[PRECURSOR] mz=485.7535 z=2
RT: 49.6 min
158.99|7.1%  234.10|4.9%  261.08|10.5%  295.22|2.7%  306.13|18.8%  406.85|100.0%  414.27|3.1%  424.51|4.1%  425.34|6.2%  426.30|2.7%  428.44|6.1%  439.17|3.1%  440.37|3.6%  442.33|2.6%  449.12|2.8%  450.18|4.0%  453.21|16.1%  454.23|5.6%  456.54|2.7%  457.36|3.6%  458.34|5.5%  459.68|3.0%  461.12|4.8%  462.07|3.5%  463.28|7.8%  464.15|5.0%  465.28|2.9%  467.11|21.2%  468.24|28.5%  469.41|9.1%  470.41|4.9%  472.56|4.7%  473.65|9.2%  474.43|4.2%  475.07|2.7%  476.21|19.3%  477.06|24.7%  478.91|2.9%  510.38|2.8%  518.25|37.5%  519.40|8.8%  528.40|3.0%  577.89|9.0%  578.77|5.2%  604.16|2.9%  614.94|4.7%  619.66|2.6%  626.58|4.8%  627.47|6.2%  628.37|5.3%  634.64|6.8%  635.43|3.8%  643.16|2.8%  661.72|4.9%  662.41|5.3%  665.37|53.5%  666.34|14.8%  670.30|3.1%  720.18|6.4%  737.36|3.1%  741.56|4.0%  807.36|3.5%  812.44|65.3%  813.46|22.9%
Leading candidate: SAFFGNLSK - 0.99
Chemical formula: C45H67N11O13 | Calculated monoisotopic mass: 969.4920 Da | Mass error: +0.5 ppm | Explained intensity: 58% | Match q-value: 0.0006 | Neutral mass: 969.492 Da | Residues the ladder does not order: S1-A2, G5-L7, S8-K9
Annotated peaks:
ion	m/z
b2	158.99
y2	234.10
b3	306.13
y7++	406.85
b4	453.21
b4 M+1	454.23
parent-H2O++	477.06
y5	518.25
y5 M+1	519.40
y6	665.37
y6 M+1	666.34
b7	737.36
b8-NH3	807.36
y7	812.44
y7 M+1	813.46

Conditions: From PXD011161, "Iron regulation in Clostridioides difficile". The sample derives from Clostridioides difficile 050-P50-2011. Cells lysed by sonication in urea/thiourea/CHAPS buffer, acetone precipitation, SDS-PAGE with lanes cut into 10 slices, in-gel trypsin digestion; nanoLC (self-packed C18, 80 min acetic acid/acetonitrile gradient) on an Orbitrap Elite. The sample: material: cells (cytoplasmic proteome); genotype: wild type; treatment: low iron; dose: 0.2 µM iron; time: exponential growth phase; medium: Clostridium difficile minimal medium (CDMM). Proteins were digested with trypsin. Setup: LTQ Orbitrap Elite, CID. Fragment tolerance: 0.5 m/z.